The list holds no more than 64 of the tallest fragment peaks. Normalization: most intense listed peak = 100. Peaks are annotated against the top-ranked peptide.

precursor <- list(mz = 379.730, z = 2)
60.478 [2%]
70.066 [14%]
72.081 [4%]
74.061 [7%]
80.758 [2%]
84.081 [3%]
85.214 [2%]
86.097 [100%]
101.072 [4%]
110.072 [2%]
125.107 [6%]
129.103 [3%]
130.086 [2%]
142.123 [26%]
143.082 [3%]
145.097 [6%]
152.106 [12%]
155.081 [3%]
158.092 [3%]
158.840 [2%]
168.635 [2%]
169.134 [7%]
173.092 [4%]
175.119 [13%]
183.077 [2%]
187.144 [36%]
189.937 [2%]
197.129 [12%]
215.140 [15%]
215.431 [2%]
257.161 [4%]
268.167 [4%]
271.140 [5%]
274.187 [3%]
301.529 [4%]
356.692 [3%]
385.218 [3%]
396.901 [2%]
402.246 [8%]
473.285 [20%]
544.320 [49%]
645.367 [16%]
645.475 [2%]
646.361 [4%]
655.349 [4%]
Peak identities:
72.08 → immonium V
74.06 → immonium T
86.10 → immonium L/I
101.07 → immonium Q
143.08 → int(AA)
145.10 → int(TA-CO)
155.08 → int(TA-H2O)
158.09 → y1-NH3
173.09 → int(TA)
175.12 → y1
187.14 → a2
197.13 → b2-H2O
215.14 → b2
257.16 → y2-NH3
268.17 → b3-H2O
271.14 → int(AAQ)
274.19 → y2
385.22 → y3-NH3
402.25 → y3
473.29 → y4
544.32 → y5
645.37 → y6
Best candidate: LTAAQVR, secure, 99%
Modified residues: none
Elemental formula: C32H59N11O10
Calculated monoisotopic mass: 757.4446 Da
Protein: Large ribosomal subunit protein uL11 (rplK, A0ABY6I9Y7)
Residues: 103-109
Protein's organism: Streptomyces peucetius
Measured neutral mass: 757.445 Da

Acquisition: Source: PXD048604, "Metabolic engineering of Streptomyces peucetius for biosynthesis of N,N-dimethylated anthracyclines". The analysed material came from Streptomyces peucetius subsp. caesius. Proteins were digested with trypsin. Setup: Q Exactive HF, HCD.